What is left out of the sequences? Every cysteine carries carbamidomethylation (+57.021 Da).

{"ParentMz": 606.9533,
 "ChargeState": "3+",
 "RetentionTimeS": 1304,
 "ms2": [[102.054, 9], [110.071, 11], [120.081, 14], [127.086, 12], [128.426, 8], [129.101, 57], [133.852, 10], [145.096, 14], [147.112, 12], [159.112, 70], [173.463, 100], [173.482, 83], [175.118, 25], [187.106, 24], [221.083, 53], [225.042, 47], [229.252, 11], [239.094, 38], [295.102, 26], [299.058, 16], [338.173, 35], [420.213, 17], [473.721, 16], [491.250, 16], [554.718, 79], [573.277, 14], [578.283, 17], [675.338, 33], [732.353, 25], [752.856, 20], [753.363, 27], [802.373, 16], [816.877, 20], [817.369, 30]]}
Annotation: 102.054 is imm E, 159.112 is a2, 175.118 is y1, 187.106 is b2, 338.173 is y7++, 420.213 is y4, 491.250 is y5, 578.283 is y6, 675.338 is y7, 732.353 is y8, 802.373 is y9-NH3, 816.877 is y16++
Candidate sequences: {"SVPKEEDQSSGPSASTGR": "fairly confident, 90%"}
Modifications: none
Calculated monoisotopic mass: 1817.8391 Da
Mass error: -0.6 ppm
Matched intensity: 31%
Bond coverage: 7 of 17
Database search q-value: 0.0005

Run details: Organism: Labeo rohita. Digestion of the proteins employed trypsin. Instrument used: Orbitrap Fusion. Fragmentation used: HCD.